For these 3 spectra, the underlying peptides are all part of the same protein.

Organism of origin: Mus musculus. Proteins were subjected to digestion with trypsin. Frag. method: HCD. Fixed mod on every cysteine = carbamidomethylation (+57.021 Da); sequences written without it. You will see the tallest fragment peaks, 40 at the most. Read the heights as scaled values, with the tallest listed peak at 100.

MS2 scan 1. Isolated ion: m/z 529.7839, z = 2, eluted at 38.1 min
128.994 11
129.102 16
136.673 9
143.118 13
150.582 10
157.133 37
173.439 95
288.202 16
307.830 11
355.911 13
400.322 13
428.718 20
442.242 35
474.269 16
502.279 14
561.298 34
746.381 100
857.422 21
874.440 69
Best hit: ALQGQSGELR (high, 99%)
Assignments: 746.381 = y7, 874.440 = y8, 157.133 = a2, 561.298 = y5, 857.422 = y8-NH3, 428.718 = y8-H2O++, 474.269 = y4, 288.202 = y2

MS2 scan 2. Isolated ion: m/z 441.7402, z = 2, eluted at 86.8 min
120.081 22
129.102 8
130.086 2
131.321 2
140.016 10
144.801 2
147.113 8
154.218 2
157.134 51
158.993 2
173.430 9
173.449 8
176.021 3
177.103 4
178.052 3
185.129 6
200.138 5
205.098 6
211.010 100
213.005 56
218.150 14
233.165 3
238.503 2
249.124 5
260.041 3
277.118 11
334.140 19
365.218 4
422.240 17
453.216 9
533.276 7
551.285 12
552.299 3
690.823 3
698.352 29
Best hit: AIFEGFAK (high, 99%)
Assignments: 157.134 = a2, 698.352 = y6, 120.081 = imm F, 334.140 = int(FEG), 422.240 = y4, 218.150 = y2, 551.285 = y5, 129.102 = y1-H2O, 147.113 = y1, 533.276 = y5-H2O, 185.129 = b2, 200.138 = y2-H2O, 365.218 = y3, 130.086 = y1-NH3

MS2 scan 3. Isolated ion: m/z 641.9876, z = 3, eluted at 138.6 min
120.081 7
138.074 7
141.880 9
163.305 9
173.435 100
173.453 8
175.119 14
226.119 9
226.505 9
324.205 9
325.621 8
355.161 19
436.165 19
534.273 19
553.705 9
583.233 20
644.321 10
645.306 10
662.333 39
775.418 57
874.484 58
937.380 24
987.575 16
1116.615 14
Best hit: FCQFPQEIVLQMVER (high, 99%)
Assignments: 874.484 = y7, 775.418 = y6, 662.333 = y5, 937.380 = b7, 583.233 = b4, 534.273 = y4, 436.165 = b3, 355.161 = int(PQE), 987.575 = y8, 175.119 = y1, 1116.615 = y9, 645.306 = y5-NH3, 644.321 = y5-H2O, 226.119 = int(PQ), 120.081 = imm F

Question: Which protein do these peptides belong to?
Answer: Centrosomal protein of 104 kDa (Cep104, Q80V31).

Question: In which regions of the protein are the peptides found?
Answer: FCQFPQEIVLQMVER (39-53), AIFEGFAK (662-669), ALQGQSGELR (702-711).

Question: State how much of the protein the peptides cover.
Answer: The covered part amounts to 33 of 926 residues (4%).